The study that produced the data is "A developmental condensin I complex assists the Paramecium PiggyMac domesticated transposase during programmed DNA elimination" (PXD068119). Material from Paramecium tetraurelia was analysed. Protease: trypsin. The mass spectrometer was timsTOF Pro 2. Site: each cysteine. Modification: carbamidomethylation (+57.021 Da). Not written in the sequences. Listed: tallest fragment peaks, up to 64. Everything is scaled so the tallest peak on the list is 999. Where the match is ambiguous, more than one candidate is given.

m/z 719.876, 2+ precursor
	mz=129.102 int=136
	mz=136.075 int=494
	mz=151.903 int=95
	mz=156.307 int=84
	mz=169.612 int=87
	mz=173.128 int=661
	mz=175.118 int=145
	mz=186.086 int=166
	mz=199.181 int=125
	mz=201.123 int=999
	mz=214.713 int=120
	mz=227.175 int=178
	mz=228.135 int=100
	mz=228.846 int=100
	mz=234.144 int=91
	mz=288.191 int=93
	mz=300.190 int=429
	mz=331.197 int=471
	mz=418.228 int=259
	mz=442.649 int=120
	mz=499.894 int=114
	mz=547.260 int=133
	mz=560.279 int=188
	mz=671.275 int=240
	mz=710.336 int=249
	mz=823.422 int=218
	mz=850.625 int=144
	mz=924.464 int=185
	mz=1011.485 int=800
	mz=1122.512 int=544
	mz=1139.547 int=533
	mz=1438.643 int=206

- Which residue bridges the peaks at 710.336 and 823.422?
  A gap of 113.086 fits leucine or isoleucine (L/I), residue mass 113.084.

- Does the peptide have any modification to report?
  None.

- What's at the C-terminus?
  Residue: lysine (K).

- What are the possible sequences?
  - SLVQSTIYESPSK	0.99

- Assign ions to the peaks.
  b2 201.123; y9 1011.485; a2 173.128; y10-NH3 1122.512; y10 1139.547; immonium Y 136.075; y3 331.197; b3 300.190; y4 418.228; y6 710.336; y7 823.422; y8 924.464; y1-H2O 129.102; VQ internal 228.135; y2 234.144

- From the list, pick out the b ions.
  b2 and b3.

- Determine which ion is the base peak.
  mz=201.123; ion=b2; description=the first 2 residues (SL), charge 1+

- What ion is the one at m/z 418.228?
  The ion y4 accounts for m/z 418.228: the last 4 residues (SPSK), charge 1+.